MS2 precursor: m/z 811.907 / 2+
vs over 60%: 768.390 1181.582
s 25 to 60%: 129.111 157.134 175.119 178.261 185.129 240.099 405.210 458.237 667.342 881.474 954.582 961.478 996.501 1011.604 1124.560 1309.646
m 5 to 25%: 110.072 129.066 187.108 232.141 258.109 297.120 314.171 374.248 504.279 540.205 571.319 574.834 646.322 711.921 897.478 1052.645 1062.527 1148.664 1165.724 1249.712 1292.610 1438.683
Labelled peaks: 175.119 [y1 +R] | 405.210 [y3 +TE] | 504.279 [y4 +V] | 667.342 [y5 +Y] | 768.390 [y6 +T] | 881.474 [y7 +I] | 996.501 [y8 +D] | 1124.560 [y9 +Q] | 1181.582 [y10 +G] | 1309.646 [y11 +Q] | 1438.683 [y12 +E] | 185.129 [b2 +AI] | 314.171 [b3 +E] | 1292.610 [y11-NH3] | 646.322 [y11-H2O^2+] | 157.134 [a2] | 240.099 [int. EQ-H2O] | 258.109 [int. EQ]
Assignment: AIEQGQDITYVTER 0.99
PTMs: none; Molecular formula: C69H111N19O26; Calculated mass: 1621.7948 Da; Intensity explained: 60%; Bonds covered: 11 of 13; Measured neutral mass: 1621.799 Da; Residues whose order the peaks leave open: A1-I2, T12-E13

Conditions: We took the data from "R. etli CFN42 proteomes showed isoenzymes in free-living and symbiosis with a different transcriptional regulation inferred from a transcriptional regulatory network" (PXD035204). The sample comes from Rhizobium etli CFN 42. Experimental condition: strain: CFN42; material: free-living cells; setting: free-living culture; time: 6 h growth; medium: minimal medium with ammonium chloride and succinate. The proteins had been digested by trypsin. Mass spectrometer LTQ, fragmentation HCD.